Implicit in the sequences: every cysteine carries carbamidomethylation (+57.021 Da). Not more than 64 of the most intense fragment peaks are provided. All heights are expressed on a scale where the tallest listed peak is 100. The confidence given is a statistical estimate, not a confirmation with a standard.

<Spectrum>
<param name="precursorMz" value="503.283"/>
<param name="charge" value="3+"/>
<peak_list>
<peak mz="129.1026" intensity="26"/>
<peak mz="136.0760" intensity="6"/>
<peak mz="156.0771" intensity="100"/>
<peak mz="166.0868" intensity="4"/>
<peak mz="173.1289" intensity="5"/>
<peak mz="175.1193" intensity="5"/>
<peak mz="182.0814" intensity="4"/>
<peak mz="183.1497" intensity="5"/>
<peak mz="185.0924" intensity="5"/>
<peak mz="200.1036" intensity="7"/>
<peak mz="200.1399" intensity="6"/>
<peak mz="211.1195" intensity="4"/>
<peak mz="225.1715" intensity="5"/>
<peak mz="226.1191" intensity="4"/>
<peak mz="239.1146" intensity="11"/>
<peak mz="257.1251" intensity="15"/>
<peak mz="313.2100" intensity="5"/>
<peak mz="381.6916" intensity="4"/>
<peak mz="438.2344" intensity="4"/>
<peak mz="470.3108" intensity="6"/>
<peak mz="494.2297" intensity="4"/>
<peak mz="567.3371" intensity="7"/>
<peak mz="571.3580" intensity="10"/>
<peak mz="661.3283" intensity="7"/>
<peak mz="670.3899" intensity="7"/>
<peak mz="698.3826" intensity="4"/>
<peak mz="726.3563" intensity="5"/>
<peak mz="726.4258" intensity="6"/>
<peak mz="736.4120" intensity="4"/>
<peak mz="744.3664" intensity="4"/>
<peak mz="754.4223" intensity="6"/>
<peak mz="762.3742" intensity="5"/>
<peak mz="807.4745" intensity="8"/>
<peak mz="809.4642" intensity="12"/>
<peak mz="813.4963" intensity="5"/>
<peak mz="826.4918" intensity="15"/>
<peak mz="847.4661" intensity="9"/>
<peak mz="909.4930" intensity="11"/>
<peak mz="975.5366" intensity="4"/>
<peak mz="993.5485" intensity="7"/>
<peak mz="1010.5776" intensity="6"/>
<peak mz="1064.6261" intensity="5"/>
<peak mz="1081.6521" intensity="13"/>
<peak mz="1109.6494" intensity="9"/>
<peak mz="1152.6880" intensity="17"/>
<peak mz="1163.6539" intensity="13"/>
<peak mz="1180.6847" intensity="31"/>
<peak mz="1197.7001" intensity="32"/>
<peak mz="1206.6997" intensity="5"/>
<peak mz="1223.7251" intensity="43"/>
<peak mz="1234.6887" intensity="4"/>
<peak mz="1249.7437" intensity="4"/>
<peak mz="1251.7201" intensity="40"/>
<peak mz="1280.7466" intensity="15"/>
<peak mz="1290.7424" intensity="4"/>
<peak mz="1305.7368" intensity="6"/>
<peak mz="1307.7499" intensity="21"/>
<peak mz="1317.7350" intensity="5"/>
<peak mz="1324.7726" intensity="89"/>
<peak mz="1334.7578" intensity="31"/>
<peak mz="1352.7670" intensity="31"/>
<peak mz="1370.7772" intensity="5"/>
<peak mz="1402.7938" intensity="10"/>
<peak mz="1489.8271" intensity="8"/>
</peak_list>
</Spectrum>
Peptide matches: {"RLTVEARPSVAATH": "99%"}
Calculated monoisotopic mass: 1506.8267 Da
Cleavages seen: 9 of 13
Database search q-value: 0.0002
Specificity: one end was not made by the enzyme
Residues the ladder does not order: R1-V4, P8-S9
Peak labels: y1 = 156.0771; internal PS = 185.0924; y4(2+) = 200.1036; y2-18 = 239.1146; y2 = 257.1251; b4 = 470.3108; b6 = 670.3899; prec(2+) = 754.4223; b7-17 = 809.4642; b7 = 826.4918; y9 = 909.4930; b9-17 = 993.5485; b9 = 1010.5776; a10 = 1081.6521; b10 = 1109.6494; a11 = 1152.6880; b11-17 = 1163.6539; b11 = 1180.6847; a12 = 1223.7251; b12-17 = 1234.6887; b12 = 1251.7201; a13 = 1324.7726; b13-18 = 1334.7578; b13 = 1352.7670

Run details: organism=Caenorhabditis elegans. Conditions of this sample: strain: syp-4::ha(ie29); gfp::cosa-1(meIs8); genotype: HA-tagged SYP-4, GFP-tagged COSA-1; material: meiotic nuclei from germline; time: young adult (48 hours after L1); medium: peptone-enriched nematode growth medium with E. coli OP50; treatment: bait: anti-HA antibody (SYP-4::HA); extract: anti-HA immunoprecipitation, in-gel digestion. The digest was prepared with chymotrypsin.